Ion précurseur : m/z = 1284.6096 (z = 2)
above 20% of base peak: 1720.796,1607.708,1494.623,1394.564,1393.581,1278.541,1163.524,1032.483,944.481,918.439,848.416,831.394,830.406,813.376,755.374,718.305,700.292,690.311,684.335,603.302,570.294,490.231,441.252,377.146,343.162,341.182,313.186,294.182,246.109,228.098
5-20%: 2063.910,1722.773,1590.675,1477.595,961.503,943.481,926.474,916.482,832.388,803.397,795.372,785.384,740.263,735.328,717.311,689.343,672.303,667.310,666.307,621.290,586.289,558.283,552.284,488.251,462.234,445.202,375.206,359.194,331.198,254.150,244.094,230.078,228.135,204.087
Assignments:
* 294.182 = y2
* 441.252 = y3
* 570.294 = y4
* 684.335 = y5
* 755.374 = y6
* 918.439 = y7
* 1032.483 = y8
* 1163.524 = y9
* 1278.541 = y10
* 1393.581 = y11
* 1494.623 = y12
* 1607.708 = y13
* 1720.796 = y14
* 246.109 = b3
* 359.194 = b4
* 621.290 = b6
* 735.328 = b7
* 848.416 = b8
* 961.503 = b9
* 552.284 = y4-18
* 667.310 = y5-17
* 1477.595 = y12-17
* 1590.675 = y13-17
* 228.098 = b3-18
* 341.182 = b4-18
* 488.251 = b5-18
* 718.305 = b7-17
* 830.406 = b8-18
* 831.394 = b8-17
* 944.481 = b9-17
* 331.198 = a4
* 228.135 = internal NL
* 230.078 = internal DN
* 244.094 = internal NE
* 343.162 = internal DNL
* 377.146 = internal FDN
* 490.231 = internal IFDN
Peptide: SGTIFDNLLITDDMNYANEFFK
Assignment confidence: 90%
Elemental formula: C116H170N26O38S
Calculated monoisotopic mass: 2567.1890 Da
Matched intensity: 71%
From protein: Calreticulin (M513_04102, A0A085NG03)
Protein positions: 327-348
Measured neutral mass: 2567.205 Da
Residues whose order the peaks leave open: S1-T3, F5-D6, F21-K22

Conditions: The specimen is from Trichuris suis. The study characterises N-glycans of the porcine whipworm Trichuris suis and tests their recognition by lectins, C-reactive protein and infected pig sera using a natural glycan microarray. The deposited LC-MS/MS run is a proteomic identification of a selected SDS-PAGE gel band from worm material. Enzymatic digestion was performed using trypsin. Analysis was carried out on Q Exactive.